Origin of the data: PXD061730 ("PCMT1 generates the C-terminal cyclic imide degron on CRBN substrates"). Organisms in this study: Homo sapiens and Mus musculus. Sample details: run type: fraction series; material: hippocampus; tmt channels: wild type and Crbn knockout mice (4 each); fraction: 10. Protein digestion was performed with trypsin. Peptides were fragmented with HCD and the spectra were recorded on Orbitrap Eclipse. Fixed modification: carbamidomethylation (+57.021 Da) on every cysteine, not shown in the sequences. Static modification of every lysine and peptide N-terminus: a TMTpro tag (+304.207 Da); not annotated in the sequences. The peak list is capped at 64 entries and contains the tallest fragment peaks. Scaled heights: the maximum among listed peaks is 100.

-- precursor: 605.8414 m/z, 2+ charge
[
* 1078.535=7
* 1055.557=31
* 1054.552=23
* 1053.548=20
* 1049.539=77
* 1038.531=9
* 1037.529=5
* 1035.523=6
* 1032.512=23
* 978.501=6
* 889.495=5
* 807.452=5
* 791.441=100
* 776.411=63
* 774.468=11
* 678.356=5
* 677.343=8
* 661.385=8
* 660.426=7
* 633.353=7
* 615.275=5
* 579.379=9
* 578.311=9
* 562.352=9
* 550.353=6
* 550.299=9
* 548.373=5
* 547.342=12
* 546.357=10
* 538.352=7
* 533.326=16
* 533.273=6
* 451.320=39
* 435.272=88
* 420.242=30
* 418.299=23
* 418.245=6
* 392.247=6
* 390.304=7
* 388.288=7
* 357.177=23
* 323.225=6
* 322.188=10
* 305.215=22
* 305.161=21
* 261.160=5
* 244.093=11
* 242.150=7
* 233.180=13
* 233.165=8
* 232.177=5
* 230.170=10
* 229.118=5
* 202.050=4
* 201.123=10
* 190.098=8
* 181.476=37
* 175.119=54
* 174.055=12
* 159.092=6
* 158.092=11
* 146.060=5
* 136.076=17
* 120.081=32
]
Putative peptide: DLQDIFR (confidence 50%); DLQDLFR (confidence 50%)
Observed mass: 1209.668 Da
Fragment annotation (best match): 120.08 (Imm-F) | 158.09 (y1-NH3+) | 175.12 (y1+) | 201.12 (int. DI-CO) | 229.12 (int. DI) | 233.17 (int. IF-CO) | 242.15 (int. LQ) | 244.09 (int. QD) | 261.16 (int. IF) | 305.16 (y2-NH3+) | 305.22 (cleaved tag) | 322.19 (y2+) | 357.18 (int. LQD) | 392.25 (a1+) | 418.25 (y3-NH3+) | 420.24 (b1+) | 435.27 (y3+) | 533.27 (y4-NH3+) | 533.33 (b2+) | 550.30 (y4+) | 661.39 (b3+) | 678.36 (y5+) | 776.41 (b4+) | 791.44 (y6+) | 889.50 (b5+)